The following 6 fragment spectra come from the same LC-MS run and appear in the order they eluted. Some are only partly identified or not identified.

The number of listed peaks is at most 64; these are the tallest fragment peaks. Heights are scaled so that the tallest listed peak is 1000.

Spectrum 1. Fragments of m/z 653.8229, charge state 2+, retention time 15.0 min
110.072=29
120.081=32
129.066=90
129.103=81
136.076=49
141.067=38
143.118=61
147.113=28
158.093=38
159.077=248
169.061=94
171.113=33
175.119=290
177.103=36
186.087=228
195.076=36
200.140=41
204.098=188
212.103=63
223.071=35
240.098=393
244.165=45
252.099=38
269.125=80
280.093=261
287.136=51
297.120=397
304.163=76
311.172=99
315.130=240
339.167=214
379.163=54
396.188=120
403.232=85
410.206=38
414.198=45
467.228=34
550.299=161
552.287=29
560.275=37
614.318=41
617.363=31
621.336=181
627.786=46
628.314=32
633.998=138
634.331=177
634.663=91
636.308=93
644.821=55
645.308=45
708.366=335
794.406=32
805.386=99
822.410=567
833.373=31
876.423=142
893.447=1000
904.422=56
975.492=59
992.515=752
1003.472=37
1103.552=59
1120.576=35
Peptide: E(cam)QVANSAFVER (confidence 0.80); else (cam)-EQVANSAFVER (confidence 0.10)
Peak assignments under the best match: y1 (175.119) | y2 (304.163) | y3 (403.232) | y4 (550.299) | y5 (621.336) | y5++ (311.172) | y6 (708.366) | y7 (822.410) | y8 (893.447) | y9 (992.515) | y10 (1120.576) | b2 (315.130) | b3 (414.198) | b8 (904.422) | y1-NH3 (158.093) | y7-NH3 (805.386) | y8-NH3 (876.423) | y9-NH3 (975.492) | y10-NH3 (1103.552) | b2-H2O (297.120) | b3-H2O (396.188) | b4-H2O (467.228) | a1 (159.077) | a2 (287.136) | prec-H2O++ (644.821) | prec-NH3++ (645.308) | int. VA-CO (143.118) | int. VA (171.113) | int. AN (186.087) | immonium F (120.081)

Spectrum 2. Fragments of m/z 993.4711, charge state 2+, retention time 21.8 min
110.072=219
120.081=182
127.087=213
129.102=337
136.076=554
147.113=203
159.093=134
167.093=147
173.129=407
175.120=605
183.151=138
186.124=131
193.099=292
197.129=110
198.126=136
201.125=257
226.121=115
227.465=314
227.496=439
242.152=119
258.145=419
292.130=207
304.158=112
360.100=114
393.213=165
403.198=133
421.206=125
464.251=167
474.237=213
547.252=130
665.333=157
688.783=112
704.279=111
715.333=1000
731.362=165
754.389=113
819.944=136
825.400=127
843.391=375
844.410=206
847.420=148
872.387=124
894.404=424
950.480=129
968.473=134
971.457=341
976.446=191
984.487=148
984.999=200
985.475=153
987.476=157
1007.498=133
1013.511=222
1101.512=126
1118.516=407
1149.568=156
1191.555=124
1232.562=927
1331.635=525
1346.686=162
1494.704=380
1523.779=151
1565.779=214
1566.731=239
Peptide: SLGYAYVNFQQPAD(cam)AER (confidence 0.65); else SLGYAYVNFQQPADAE(cam)R (confidence 0.05)
Peak assignments under the best match: y1 (175.120) | y2 (304.158) | y4 (547.252) | y6 (715.333) | y7 (843.391) | y8 (971.457) | y9 (1118.516) | y10 (1232.562) | y11 (1331.635) | y12 (1494.704) | b2 (201.125) | b3 (258.145) | b4 (421.206) | b7 (754.389) | y7-H2O (825.400) | y9-NH3 (1101.512) | b4-H2O (403.198) | b5-H2O (474.237) | a2 (173.129) | a4 (393.213) | int. QP-CO (198.126) | int. QP (226.121) | int. GYA (292.130) | immonium F (120.081) | immonium Y (136.076)

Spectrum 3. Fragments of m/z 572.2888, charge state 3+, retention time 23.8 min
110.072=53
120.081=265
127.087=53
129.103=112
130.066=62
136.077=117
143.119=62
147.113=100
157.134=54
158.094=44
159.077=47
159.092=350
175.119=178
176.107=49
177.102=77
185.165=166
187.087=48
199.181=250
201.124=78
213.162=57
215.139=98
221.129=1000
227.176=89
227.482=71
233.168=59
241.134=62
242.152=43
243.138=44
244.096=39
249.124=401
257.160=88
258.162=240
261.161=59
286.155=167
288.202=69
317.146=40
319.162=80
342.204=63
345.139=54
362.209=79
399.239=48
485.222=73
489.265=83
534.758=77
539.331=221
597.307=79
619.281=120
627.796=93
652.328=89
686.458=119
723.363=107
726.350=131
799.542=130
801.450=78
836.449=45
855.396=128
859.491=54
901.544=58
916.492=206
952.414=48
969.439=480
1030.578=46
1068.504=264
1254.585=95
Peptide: TFLVWVNEEDH(cam)LR (confidence 0.35); else TFLVWVNEED(cam)HLR (confidence 0.35)
Peak assignments under the best match: y1 (175.119) | y2 (288.202) | y4 (597.307) | y5 (726.350) | y6 (855.396) | y7 (969.439) | y7++ (485.222) | y8 (1068.504) | y8++ (534.758) | y9 (1254.585) | y9++ (627.796) | b2 (249.124) | b3 (362.209) | y1-NH3 (158.094) | y7-NH3 (952.414) | y9-NH3++ (619.281) | a2 (221.129) | int. VW-CO (258.162) | int. FL (261.161) | int. VW (286.155) | int. LVW (399.239) | immonium H (110.072) | immonium F (120.081) | immonium W (159.092)

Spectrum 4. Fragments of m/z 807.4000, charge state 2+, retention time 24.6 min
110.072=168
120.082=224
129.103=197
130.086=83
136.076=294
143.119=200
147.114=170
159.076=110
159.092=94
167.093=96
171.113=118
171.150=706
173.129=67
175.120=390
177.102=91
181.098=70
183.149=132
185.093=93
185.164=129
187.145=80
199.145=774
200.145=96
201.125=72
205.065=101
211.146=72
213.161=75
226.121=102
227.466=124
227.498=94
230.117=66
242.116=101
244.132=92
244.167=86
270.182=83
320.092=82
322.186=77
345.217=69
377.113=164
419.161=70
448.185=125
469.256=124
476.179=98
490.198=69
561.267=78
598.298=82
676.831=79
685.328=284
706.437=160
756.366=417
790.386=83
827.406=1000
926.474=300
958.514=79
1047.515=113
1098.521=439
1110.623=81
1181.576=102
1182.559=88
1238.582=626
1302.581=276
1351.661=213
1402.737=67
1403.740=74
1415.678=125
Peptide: VVIGM(ox)D(cam)VAASEFFR (confidence 0.90)
Elemental formula: C72H112N18O22S; Bonds covered: 11 of 13; From protein: Alpha-enolase (ENO1, P06733); Residues the ladder does not order: G4-M5
Peak assignments: y1 (175.120) | y2 (322.186) | y3 (469.256) | y4 (598.298) | y5 (685.328) | y6 (756.366) | y7 (827.406) | y8 (926.474) | y9 (1098.521) | y11 (1302.581) | y12 (1415.678) | b2 (199.145) | y11-CH4SO (1238.582) | y12-CH4SO (1351.661) | a2 (171.150) | int. IG-CO (143.119) | int. AS (159.076) | int. IG (171.113) | int. VI-CO (185.164) | int. GM(ox) (205.065) | int. VI (213.161) | int. VIG (270.182) | int. M(ox)D(cam) (320.092) | int. GM(ox)D(cam) (377.113) | int. M(ox)D(cam)V (419.161) | int. GM(ox)D(cam)V (476.179) | int. IGM(ox)D(cam) (490.198) | immonium F (120.082)

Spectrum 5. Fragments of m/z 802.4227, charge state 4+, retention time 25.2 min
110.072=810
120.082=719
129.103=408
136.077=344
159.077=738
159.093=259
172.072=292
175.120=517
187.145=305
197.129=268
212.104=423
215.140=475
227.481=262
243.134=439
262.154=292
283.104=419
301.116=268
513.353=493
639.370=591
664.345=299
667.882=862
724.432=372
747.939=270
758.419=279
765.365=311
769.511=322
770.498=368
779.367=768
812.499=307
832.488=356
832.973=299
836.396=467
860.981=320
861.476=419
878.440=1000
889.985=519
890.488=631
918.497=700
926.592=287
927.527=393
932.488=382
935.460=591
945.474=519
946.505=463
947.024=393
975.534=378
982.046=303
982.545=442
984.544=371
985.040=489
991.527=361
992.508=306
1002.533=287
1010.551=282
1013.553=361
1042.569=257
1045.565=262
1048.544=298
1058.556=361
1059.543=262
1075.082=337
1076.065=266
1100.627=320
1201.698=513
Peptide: KDGNASGTTLLEALDC(cam)ILPPTRPTD(cam)KPLR (confidence 0.35)
Peak assignments: y1 (175.120) | y4 (513.353) | y11++ (667.882) | y12++ (724.432) | y14++ (860.981) | y15++ (918.497) | y17++ (1010.551) | y18++ (1075.082) | b10 (945.474) | b11 (1058.556) | y14++ iso1 (861.476)

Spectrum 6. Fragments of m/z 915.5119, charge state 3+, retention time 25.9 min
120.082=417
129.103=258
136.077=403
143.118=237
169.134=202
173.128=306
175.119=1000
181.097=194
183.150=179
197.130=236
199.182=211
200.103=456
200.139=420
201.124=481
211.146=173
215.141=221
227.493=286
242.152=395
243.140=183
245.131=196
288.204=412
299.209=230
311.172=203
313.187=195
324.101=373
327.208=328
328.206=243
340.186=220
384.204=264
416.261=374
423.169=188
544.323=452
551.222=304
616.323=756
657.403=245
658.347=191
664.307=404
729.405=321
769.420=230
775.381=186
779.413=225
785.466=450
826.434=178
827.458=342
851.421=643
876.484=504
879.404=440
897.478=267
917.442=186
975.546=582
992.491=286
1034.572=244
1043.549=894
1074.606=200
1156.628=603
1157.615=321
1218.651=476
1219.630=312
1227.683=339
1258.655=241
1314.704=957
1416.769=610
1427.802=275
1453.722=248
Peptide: AQLVVIAHD(cam)VDPIELVVFLPALC(cam)R (confidence 0.15); else AQLVVIAH(cam)DVDPIELVVFLPALC(cam)R (confidence 0.15); else AQLVVIAHDVD(cam)PIELVVFLPALC(cam)R (confidence 0.10)
Peak assignments under the best match: y1 (175.119) | y5 (616.323) | y6 (729.405) | y7 (876.484) | y8 (975.546) | y9 (1074.606) | b2 (200.103) | b3 (313.187) | b11 (1218.651) | b12++ (658.347) | b14++ (779.413) | b15-NH3++ (827.458) | int. PIE (340.186) | immonium F (120.082)

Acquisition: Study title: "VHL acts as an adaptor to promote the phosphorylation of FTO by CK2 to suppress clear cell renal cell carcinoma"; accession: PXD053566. Taxonomy: Homo sapiens. The study asks how loss of the VHL E3 ligase drives clear cell renal cell carcinoma, and proposes that VHL binds the m6A demethylase FTO and acts as an adaptor for CK2 phosphorylation of FTO. Two proteomics runs are deposited, likely from interaction or phosphorylation analysis of cultured cells. Peptides separated by nano-LC and analysed on a Q Exactive HF-X with nanospray ESI; full scan m/z 350-1500 at 60000 resolution, top-40 HCD MS/MS at 15000 resolution, NCE 27%. The proteins were cleaved with trypsin. Frag. method: HCD.